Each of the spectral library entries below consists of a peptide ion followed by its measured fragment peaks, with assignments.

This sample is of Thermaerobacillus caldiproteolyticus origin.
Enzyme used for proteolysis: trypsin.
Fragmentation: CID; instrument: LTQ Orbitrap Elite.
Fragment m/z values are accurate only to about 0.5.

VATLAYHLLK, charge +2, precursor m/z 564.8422
171.01 : 5 = b2
175.07 : 13
187.03 : 5
229.09 : 5
254.10 : 10 = b3-18
272.14 : 9 = b3
318.14 : 7
319.13 : 8
322.13 : 6
339.21 : 9
342.20 : 5
343.33 : 6
353.17 : 5
357.14 : 8
367.22 : 10 = b4-18
373.20 : 7 = y3
383.22 : 5
414.69 : 9
429.28 : 5 = y7^2+
438.23 : 10 = b5-18
456.28 : 6 = b5
466.29 : 6
470.99 : 37 = y8-18^2+
479.80 : 54 = y8^2+
480.40 : 12
506.30 : 6
510.32 : 19 = y4
515.48 : 28 = y9^2+
529.30 : 11
530.32 : 5
534.31 : 5
542.30 : 13
543.24 : 19
546.43 : 15
547.33 : 34
548.14 : 10
555.10 : 11
556.00 : 100 = p-18^2+
613.34 : 5
644.38 : 12
673.41 : 44 = y5
674.40 : 14 = y5 M+1
744.45 : 65 = y6
745.43 : 28 = y6 M+1
756.33 : 5 = b7
757.47 : 5
806.61 : 11
846.42 : 5
857.55 : 23 = y7
858.53 : 9 = y7 M+1
869.54 : 8 = b8
870.57 : 5 = b8 M+1
925.63 : 10
926.58 : 7
940.71 : 5 = y8-18
953.46 : 14
954.48 : 9
956.48 : 6
957.48 : 7
958.57 : 27 = y8
959.60 : 15 = y8 M+1
971.48 : 5
982.59 : 15 = b9
983.61 : 10 = b9 M+1
P(correct): 99%

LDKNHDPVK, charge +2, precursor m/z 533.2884
169.13 : 3
175.00 : 3
197.01 : 3
231.96 : 4
235.07 : 4
246.01 : 2
252.01 : 6
303.04 : 5
343.15 : 72 = y3
344.15 : 13
407.59 : 3
410.62 : 3
419.52 : 22 = y7^2+
426.33 : 2
458.19 : 6 = y4
459.37 : 3
460.20 : 8 = b8^2+
460.92 : 3
468.22 : 14
469.34 : 13
471.12 : 5 = b4
472.22 : 3
473.27 : 3
475.55 : 8
476.67 : 9 = y8^2+
480.47 : 7
482.26 : 5
484.77 : 2
493.69 : 3
495.12 : 10
497.15 : 4
498.12 : 3
499.97 : 6
500.76 : 6
501.77 : 4
503.05 : 4
506.69 : 4
514.25 : 7
515.39 : 35
516.31 : 9
517.02 : 4
518.19 : 3
520.14 : 4
523.50 : 31
524.36 : 100 = p-18^2+
525.24 : 9
595.27 : 7 = y5
608.27 : 4 = b5
692.27 : 5 = y6-17
705.29 : 6 = b6-18
706.29 : 9 = b6-17
709.33 : 14 = y6
710.47 : 4 = y6 M+1
723.25 : 84 = b6
724.26 : 25 = b6 M+1
763.30 : 6
774.42 : 3
813.39 : 11
814.61 : 3
821.34 : 5
851.50 : 3
919.46 : 12 = b8
920.65 : 7 = b8 M+1
937.46 : 4
P(correct): 99%

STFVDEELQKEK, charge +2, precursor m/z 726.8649
276.13 : 10 = y2
294.15 : 22
300.08 : 8
318.11 : 39 = b3-18
336.13 : 10 = b3
359.19 : 11
362.21 : 10
365.19 : 16
388.21 : 8
404.25 : 13 = y3
406.21 : 8
416.21 : 31
434.21 : 20
436.24 : 9
465.21 : 16
514.28 : 15
515.27 : 11
518.25 : 9
532.34 : 17 = y4 or b5-18
535.32 : 13
536.28 : 16
545.26 : 9
550.27 : 9 = b5
553.29 : 12
559.48 : 25 = y9^2+
563.30 : 42
577.30 : 13
581.27 : 13
583.40 : 15
595.47 : 74
596.40 : 9
599.44 : 10
633.03 : 100 = y10^2+
645.44 : 28 = y5
662.44 : 13
673.10 : 8
673.85 : 10
682.37 : 9
683.44 : 21 = y11^2+
691.29 : 17
696.16 : 12
700.47 : 10
703.74 : 16
704.74 : 15
708.48 : 37
709.40 : 77
710.42 : 16
716.73 : 10
717.90 : 81 = p-18^2+
774.53 : 27 = y6
885.59 : 10
903.53 : 63 = y7
904.69 : 25 = y7 M+1
1000.59 : 10 = y8-18
1018.57 : 96 = y8
1019.58 : 41 = y8 M+1
1117.64 : 35 = y9
1118.65 : 28 = y9 M+1
1189.59 : 15
1190.62 : 20
1264.74 : 12 = y10
1265.92 : 11 = y10 M+1
1306.86 : 17
1307.90 : 11
P(correct): 99%